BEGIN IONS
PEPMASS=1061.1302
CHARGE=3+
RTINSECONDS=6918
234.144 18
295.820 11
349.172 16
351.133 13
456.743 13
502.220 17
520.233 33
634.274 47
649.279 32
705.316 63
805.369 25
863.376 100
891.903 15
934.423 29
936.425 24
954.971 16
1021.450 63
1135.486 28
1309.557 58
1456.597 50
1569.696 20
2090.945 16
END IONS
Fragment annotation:
234.144	y2+
349.172	y3+
520.233	y5+
634.274	y6+
705.316	y7+
863.376	y9+
934.423	y10+
1021.450	y11+
1135.486	y12+
1309.557	y14+
1456.597	y15+
1569.696	y16+
502.220	b5+
649.279	b6+
Rank 1: GSDELFSTC(cam)VTNGPFIM(ox)SSNSASAANGNDSK
Match probability: 90%
PTMs: carbamidomethylation on C9 and oxidation on M17
Elemental formula: C129H201N37O53S2
Mass error: +2.4 ppm
Bond coverage: 14 of 30
Source protein: Polypyrimidine tract-binding protein 1 (PTBP1, P26599)
Residues: 15-45
Precursor neutral mass: 3180.369 Da
Order not shown by the fragments: G1-L5, S7-F15, S23-A24, G27-N28, S30-K31

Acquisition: Species: Homo sapiens. Experimental condition: strain: HEK293T; material: cells. Cleavage enzyme: trypsin. Peptides were fragmented with HCD.